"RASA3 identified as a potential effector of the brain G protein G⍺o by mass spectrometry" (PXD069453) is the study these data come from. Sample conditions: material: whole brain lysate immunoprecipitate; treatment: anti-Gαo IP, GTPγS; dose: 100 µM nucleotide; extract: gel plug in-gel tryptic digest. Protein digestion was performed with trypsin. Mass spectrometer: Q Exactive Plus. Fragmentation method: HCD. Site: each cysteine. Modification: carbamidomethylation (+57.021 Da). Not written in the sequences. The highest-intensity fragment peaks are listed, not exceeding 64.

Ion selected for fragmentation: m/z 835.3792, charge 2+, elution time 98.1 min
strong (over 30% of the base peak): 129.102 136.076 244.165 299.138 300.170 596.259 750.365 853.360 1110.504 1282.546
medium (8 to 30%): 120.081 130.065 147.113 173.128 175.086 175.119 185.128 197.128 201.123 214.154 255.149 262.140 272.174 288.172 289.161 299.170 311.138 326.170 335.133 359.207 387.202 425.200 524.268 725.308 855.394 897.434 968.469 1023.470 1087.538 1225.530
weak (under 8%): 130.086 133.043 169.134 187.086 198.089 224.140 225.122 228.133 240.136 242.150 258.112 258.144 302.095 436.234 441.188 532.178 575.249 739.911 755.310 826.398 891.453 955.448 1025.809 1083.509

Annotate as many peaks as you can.
y1 at 147.113, y2 at 262.140, y3 at 425.200, y4 at 524.268, y6 at 750.365, y7 at 897.434, y8 at 968.469, b2 at 242.150, b3 at 299.170, y1-H2O at 129.102, y1-NH3 at 130.086, b2-H2O at 224.140, b2-NH3 at 225.122, b4-H2O at 441.188, b7-H2O at 755.310, a2 at 214.154, int PEV at 326.170, F immonium at 120.081, C(cam) immonium at 133.043, Y immonium at 136.076

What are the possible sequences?
QLGCQDAFPEVYDK, 0.99